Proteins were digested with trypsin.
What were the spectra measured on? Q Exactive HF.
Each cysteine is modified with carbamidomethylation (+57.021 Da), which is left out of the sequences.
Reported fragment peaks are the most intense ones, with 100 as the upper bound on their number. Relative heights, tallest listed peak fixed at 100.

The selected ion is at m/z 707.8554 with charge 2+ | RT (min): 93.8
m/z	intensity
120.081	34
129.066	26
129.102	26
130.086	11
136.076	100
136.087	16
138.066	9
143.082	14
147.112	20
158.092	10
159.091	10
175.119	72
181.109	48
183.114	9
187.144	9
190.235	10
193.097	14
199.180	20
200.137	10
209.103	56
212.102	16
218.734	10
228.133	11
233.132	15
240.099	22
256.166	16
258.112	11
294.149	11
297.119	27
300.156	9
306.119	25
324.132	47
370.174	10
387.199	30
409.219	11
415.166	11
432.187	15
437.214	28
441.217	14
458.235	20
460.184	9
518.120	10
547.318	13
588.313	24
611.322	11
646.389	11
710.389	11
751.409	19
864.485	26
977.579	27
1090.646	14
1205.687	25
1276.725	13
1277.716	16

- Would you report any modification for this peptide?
  Yes. The peptide carries the following: oxidation on M11.

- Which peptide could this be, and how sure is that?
  EQGYQVVGLFM[+15.9949]K (confidence 99%)

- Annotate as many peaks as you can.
  * 120.081 = imm F
* 129.102 = y1-H2O
* 130.086 = y1-NH3
* 136.076 = imm Y
* 147.112 = y1
* 240.099 = b2-H2O
* 256.166 = internal VVG
* 258.112 = b2
* 294.149 = y2
* 297.119 = b3-H2O
* 441.217 = y3
* 460.184 = b4-H2O
* 611.322 = y5
* 646.389 = y6-CH4SO
* 710.389 = y6
Probable co-eluting peptide: HADILLFTGAVTR/2 at m/z 707.40, with y1 175.119, b2 209.103, b3 324.132, b4 437.214, y7 751.409, y9 977.579, y11 1205.687, y12 1276.725